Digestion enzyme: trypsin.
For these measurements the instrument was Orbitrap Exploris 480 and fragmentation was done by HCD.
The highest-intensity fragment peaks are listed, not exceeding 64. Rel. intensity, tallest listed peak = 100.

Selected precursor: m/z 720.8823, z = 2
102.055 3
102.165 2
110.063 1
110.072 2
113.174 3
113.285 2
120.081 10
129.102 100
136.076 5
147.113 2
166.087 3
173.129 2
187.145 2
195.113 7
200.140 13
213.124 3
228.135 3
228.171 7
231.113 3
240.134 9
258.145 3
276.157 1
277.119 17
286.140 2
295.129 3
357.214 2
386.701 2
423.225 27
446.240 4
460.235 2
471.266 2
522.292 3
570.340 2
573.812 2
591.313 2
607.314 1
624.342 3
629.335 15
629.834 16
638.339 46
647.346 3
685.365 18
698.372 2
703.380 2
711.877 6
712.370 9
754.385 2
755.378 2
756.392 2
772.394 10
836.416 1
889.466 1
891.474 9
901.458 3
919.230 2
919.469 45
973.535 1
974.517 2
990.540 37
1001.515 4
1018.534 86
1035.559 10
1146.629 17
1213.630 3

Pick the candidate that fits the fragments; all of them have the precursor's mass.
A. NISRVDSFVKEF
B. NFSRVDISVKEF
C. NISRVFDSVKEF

A: NISRVDSFVKEF.

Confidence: near certain
Marked peaks:
m/z 166.087: y1
m/z 295.129: y2
m/z 423.225: y3
m/z 522.292: y4
m/z 756.392: y6
m/z 1213.630: y10
m/z 607.314: y10(2+)
m/z 228.135: b2
m/z 471.266: b4
m/z 570.340: b5
m/z 685.365: b6
m/z 772.394: b7
m/z 386.701: b7(2+)
m/z 919.469: b8
m/z 460.235: b8(2+)
m/z 1018.534: b9
m/z 1146.629: b10
m/z 573.812: b10(2+)
m/z 638.339: b11(2+)
m/z 277.119: y2-H2O
m/z 754.385: b7-H2O
m/z 755.378: b7-NH3
m/z 901.458: b8-H2O
m/z 1001.515: b9-NH3
m/z 629.335: b11-H2O(2+)
m/z 629.834: b11-NH3(2+)
m/z 200.140: a2
m/z 891.474: a8
m/z 990.540: a9
m/z 711.877: p-H2O(2+)
m/z 712.370: p-NH3(2+)
m/z 228.171: int VK
m/z 240.134: int KE-H2O
m/z 258.145: int KE
m/z 357.214: int VKE
m/z 102.055: immonium E
m/z 120.081: immonium F